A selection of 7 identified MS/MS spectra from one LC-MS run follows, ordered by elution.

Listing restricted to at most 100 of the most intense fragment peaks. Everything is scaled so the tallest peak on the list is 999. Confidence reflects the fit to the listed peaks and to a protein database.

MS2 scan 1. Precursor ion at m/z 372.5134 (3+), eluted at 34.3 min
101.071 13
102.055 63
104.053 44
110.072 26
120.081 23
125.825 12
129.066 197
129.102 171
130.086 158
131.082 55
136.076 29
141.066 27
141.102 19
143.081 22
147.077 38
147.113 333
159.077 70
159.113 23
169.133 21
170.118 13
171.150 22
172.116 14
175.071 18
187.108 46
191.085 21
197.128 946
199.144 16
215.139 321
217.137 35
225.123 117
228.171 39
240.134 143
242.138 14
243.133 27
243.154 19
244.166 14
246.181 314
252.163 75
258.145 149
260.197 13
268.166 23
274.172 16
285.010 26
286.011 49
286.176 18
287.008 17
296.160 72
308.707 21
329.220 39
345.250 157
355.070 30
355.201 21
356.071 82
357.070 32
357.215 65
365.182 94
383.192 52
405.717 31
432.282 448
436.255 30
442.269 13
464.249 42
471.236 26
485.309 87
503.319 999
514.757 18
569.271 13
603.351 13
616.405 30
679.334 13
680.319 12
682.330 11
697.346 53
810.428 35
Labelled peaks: 147.113 [y1 +K] | 697.346 [y5] | 810.428 [y6 +I] | 405.717 [y6^2] | 471.236 [y7^2 +M] | 514.757 [y8^2 +S] | 175.071 [b2 +SS] | 129.102 [y1-H2O] | 130.086 [y1-NH3] | 680.319 [y5-NH3] | 147.077 [a2] | 101.071 [imm. Q] | 104.053 [imm. M] | 136.076 [imm. Y]
Proposed sequence: SSMIQRYCK
P(correct): 90%
Competing matches: none in contention
Mods: none
Backbone bonds with an ion: 5 of 8
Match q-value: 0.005
From protein: Ras-related protein Rab-23 (Rab23, P35288)
Protein positions: 23-31
Protein's organism: Mus musculus

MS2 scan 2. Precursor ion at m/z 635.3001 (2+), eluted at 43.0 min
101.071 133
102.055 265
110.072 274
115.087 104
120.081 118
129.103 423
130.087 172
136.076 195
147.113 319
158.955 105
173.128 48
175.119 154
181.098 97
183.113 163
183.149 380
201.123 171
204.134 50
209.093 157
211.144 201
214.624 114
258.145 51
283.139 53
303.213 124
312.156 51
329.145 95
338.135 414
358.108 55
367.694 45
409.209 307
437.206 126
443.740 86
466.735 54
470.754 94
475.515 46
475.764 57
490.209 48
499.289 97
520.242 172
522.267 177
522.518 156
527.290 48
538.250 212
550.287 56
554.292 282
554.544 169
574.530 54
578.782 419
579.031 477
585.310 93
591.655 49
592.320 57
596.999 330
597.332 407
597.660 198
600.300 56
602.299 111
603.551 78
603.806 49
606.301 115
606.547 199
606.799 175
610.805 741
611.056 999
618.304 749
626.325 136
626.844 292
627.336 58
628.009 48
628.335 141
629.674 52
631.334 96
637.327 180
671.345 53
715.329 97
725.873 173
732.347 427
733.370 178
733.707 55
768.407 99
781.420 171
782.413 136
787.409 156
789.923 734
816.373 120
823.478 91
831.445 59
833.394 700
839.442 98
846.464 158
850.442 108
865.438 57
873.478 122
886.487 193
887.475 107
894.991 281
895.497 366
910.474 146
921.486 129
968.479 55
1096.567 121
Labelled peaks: 147.113 [y1 +K] | 303.213 [y2 +R] | 618.304 [y5 +PCD] | 732.347 [y6 +N] | 833.394 [y7 +T] | 466.735 [y8^2 +V] | 209.093 [b2 +[-17.0265]-QP] | 338.135 [b3 +E] | 437.206 [b4 +V] | 538.250 [b5 +T] | 129.103 [y1-H2O] | 130.087 [y1-NH3] | 816.373 [y7-NH3] | 520.242 [b5-H2O] | 181.098 [a2] | 409.209 [a4] | 101.071 [imm. Q] | 102.055 [imm. E]
Proposed sequence: [-17.0265]-QPEVTNPCDRK
P(correct): 99%
Competing matches: none in contention
Mods: cyclisation to pyroglutamate on the N-terminus
Backbone bonds with an ion: 7 of 10
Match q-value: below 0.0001
From protein: Prolow-density lipoprotein receptor-related protein 1 (Lrp1, Q91ZX7)
Protein positions: 4145-4155
Protein's organism: Mus musculus

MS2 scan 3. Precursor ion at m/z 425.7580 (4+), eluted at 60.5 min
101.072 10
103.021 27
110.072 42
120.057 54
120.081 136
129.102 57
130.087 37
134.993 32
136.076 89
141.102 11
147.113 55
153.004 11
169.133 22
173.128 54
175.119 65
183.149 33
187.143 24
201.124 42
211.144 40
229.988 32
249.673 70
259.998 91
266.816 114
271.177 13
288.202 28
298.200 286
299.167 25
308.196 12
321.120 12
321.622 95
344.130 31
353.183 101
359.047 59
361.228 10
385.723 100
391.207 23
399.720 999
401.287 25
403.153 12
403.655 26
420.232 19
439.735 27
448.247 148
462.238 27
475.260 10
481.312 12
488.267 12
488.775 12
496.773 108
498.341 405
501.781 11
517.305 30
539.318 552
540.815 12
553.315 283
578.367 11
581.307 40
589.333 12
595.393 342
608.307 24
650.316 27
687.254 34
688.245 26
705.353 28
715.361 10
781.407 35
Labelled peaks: 175.119 [y1 +R] | 288.202 [y2 +L] | 401.287 [y3 +I] | 498.341 [y4 +P] | 249.673 [y4^2] | 595.393 [y5 +P] | 298.200 [y5^2] | 399.720 [b8^2] | 266.816 [b8^3] | 448.247 [b9^2 +P] | 299.167 [b9^3] | 496.773 [b10^2 +P] | 553.315 [b11^2 +L] | 271.177 [y2-NH3] | 481.312 [y4-NH3] | 578.367 [y5-NH3] | 781.407 [b8-NH3] | 391.207 [b8-NH3^2] | 439.735 [b9-NH3^2] | 183.149 [int PL-CO] | 211.144 [int PL] | 308.196 [int PPL]
Proposed sequence: TNRAARGAPPLPPILR
P(correct): 99%
Competing matches: none in contention
Mods: none
Backbone bonds with an ion: 8 of 15
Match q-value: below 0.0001
From protein: WAS/WASL-interacting protein family member 2 (Wipf2, Q6PEV3)
Protein positions: 425-440
Protein's organism: Mus musculus

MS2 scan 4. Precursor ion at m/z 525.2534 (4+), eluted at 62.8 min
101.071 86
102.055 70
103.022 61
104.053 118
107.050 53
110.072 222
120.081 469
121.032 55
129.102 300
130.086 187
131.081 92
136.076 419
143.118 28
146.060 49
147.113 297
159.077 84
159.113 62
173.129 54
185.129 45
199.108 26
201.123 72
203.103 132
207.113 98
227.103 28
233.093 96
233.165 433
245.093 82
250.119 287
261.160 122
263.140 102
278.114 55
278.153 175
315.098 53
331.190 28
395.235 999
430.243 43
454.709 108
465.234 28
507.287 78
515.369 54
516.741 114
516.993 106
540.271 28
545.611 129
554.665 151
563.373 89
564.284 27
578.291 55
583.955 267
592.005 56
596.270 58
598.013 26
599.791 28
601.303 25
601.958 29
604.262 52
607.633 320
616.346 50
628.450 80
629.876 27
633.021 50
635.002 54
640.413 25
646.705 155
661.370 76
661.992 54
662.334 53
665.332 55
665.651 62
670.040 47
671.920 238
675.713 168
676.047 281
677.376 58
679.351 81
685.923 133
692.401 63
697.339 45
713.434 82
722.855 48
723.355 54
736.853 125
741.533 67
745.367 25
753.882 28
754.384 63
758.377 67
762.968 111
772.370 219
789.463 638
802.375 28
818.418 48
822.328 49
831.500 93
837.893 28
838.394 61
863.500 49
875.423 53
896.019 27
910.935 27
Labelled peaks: 147.113 [y1 +K] | 278.153 [y2 +M] | 454.709 [y7^2] | 697.339 [y11^2] | 465.234 [y11^3] | 753.882 [y12^2 +I] | 545.611 [y13^3 +Q] | 875.423 [y14^2 +D] | 583.955 [y14^3] | 607.633 [y15^3 +A] | 661.992 [y16^3 +Y] | 278.114 [b2 +NY] | 910.935 [b15^2] | 129.102 [y1-H2O] | 130.086 [y1-NH3] | 745.367 [y12-NH3^2] | 837.893 [b14-NH3^2] | 250.119 [a2] | 101.071 [imm. Q] | 102.055 [imm. E] | 104.053 [imm. M] | 136.076 [imm. Y]
Proposed sequence: NYADQISRLEERESEMK
P(correct): 99%
Competing matches: none in contention
Mods: none
Backbone bonds with an ion: 9 of 16
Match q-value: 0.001
From protein: C-Jun-amino-terminal kinase-interacting protein 3 (Mapk8ip3, Q9ESN9)
Protein positions: 142-158
Protein's organism: Mus musculus

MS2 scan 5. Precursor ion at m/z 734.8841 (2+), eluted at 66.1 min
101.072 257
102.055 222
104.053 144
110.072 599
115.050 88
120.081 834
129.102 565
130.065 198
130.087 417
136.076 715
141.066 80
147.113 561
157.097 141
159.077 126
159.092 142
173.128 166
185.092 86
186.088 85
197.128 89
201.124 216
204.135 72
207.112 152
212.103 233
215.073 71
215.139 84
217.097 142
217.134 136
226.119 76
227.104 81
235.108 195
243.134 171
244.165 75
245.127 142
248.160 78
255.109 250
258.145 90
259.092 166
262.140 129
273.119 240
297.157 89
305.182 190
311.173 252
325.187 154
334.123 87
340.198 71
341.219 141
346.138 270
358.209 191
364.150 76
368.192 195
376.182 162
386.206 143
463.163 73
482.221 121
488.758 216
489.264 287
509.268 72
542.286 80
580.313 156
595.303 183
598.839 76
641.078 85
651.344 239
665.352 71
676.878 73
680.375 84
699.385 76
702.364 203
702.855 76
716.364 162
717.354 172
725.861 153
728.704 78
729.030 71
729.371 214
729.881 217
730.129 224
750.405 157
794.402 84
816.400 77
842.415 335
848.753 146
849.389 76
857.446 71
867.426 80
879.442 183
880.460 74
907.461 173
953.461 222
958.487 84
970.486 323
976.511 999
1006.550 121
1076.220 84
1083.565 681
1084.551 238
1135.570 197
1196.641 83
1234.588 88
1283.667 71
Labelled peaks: 147.113 [y1 +K] | 262.140 [y2 +D] | 376.182 [y3 +N] | 489.264 [y4 +L] | 842.415 [y7 +CHI] | 970.486 [y8 +Q] | 1083.565 [y9 +I] | 542.286 [y9^2] | 1196.641 [y10 +I] | 1283.667 [y11 +S] | 115.050 [b2 +GG] | 186.088 [b3 +A] | 273.119 [b4 +S] | 386.206 [b5 +I] | 867.426 [b9] | 129.102 [y1-H2O] | 130.087 [y1-NH3] | 953.461 [y8-NH3] | 255.109 [b4-H2O] | 368.192 [b5-H2O] | 595.303 [b12-H2O^2] | 358.209 [a5] | 341.219 [int ILN] | 482.221 [int IQCH] | 101.072 [imm. Q] | 110.072 [imm. H]
Proposed sequence: GGASIIQCHILNDK
P(correct): 99%
Competing matches: none in contention
Mods: none
Backbone bonds with an ion: 11 of 13
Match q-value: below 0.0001
From protein: WD repeat-containing protein 48 (Wdr48, Q8BH57)
Protein positions: 359-372
Protein's organism: Mus musculus
Likely co-fragmented peptide: FSEEPEVAANFTK, charge 2, m/z 734.86; its peaks: 235.108 [b2] | 248.160 [y2] | 364.150 [b3] | 509.268 [y4] | 580.313 [y5] | 651.344 [y6] | 976.511 [y9] | 1234.588 [y11]

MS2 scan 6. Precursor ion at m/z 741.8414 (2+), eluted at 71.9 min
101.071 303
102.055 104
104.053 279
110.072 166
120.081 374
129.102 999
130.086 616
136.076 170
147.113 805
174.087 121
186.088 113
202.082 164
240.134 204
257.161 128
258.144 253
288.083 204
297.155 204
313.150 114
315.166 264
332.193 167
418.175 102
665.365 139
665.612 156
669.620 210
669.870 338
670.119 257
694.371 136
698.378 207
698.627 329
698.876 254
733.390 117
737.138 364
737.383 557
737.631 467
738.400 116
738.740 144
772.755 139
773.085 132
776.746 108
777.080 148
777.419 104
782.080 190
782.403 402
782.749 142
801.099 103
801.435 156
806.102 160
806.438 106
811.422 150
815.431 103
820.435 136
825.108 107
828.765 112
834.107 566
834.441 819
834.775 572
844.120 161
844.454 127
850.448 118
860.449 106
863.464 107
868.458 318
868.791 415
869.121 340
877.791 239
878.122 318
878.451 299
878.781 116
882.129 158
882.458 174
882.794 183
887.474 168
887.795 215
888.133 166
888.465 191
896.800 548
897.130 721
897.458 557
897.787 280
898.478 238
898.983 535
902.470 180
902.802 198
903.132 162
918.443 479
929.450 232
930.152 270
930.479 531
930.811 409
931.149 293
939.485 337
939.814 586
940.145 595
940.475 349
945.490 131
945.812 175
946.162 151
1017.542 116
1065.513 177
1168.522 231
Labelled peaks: 147.113 [y1 +K] | 918.443 [y8] | 1065.513 [y9 +F] | 1168.522 [y10 +C] | 202.082 [b2 +NS] | 315.166 [b3 +L] | 418.175 [b4 +C] | 129.102 [y1-H2O] | 130.086 [y1-NH3] | 297.155 [b3-H2O] | 174.087 [a2] | 102.055 [imm. E] | 120.081 [imm. F]
Proposed sequence: NSLCFPEDTEISK
P(correct): 90%
Competing matches: none in contention
Mods: none
Backbone bonds with an ion: 5 of 12
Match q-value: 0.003
From protein: Rho-associated protein kinase 2 (Rock2, P70336)
Protein positions: 311-323
Protein's organism: Mus musculus

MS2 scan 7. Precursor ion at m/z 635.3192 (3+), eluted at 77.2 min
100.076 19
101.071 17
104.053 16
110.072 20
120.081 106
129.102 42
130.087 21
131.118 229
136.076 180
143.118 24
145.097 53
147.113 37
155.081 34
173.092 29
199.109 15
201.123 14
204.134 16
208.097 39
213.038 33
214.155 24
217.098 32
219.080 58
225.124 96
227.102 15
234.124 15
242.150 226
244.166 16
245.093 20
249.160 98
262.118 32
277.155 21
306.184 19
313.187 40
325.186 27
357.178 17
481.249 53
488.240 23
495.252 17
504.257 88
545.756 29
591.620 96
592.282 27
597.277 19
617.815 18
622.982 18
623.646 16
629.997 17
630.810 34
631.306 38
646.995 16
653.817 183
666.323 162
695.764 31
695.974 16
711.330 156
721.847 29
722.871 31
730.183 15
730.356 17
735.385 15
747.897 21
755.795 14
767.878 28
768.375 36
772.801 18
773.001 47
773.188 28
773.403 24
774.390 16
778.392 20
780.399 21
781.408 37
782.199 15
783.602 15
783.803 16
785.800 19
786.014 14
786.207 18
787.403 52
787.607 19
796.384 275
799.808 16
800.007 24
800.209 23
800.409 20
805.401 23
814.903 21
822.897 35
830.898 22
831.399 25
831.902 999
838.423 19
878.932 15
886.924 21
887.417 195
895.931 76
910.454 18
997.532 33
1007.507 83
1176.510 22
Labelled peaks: 219.080 [y2 +PC] | 481.249 [y8^2] | 597.277 [y10^2 +CE] | 653.817 [y11^2 +L] | 711.330 [y12^2 +D] | 767.878 [y13^2 +I] | 796.384 [y14^2 +G] | 831.902 [y15^2 +A] | 895.931 [y16^2 +Q] | 242.150 [b2 +LQ] | 313.187 [b3 +A] | 1176.510 [y10-NH3] | 822.897 [y15-H2O^2] | 886.924 [y16-H2O^2] | 887.417 [y16-NH3^2] | 225.124 [b2-NH3] | 214.155 [a2] | 357.178 [int AGID] | 101.071 [imm. Q] | 768.375 [y13^2 isotope]
Proposed sequence: LQAGIDLCETRTRDLPC
P(correct): 99%
Competing matches: none in contention
Mods: none
Backbone bonds with an ion: 9 of 16
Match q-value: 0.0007
From protein: Isoaspartyl peptidase/L-asparaginase (Asrgl1, Q8C0M9)
Protein positions: 310-326
Protein's organism: Mus musculus

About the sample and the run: The sample was taken from Mus musculus. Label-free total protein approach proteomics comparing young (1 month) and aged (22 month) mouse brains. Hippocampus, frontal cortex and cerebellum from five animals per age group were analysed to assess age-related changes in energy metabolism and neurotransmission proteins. Brain regions lysed in SDS; MED FASP digestion with LysC then trypsin without cysteine alkylation; LC-MS/MS on Q Exactive HF; MaxQuant analysis with total protein approach quantification. Enzymatic digestion was performed using trypsin. Spectra from Q Exactive HF, fragmentation method HCD.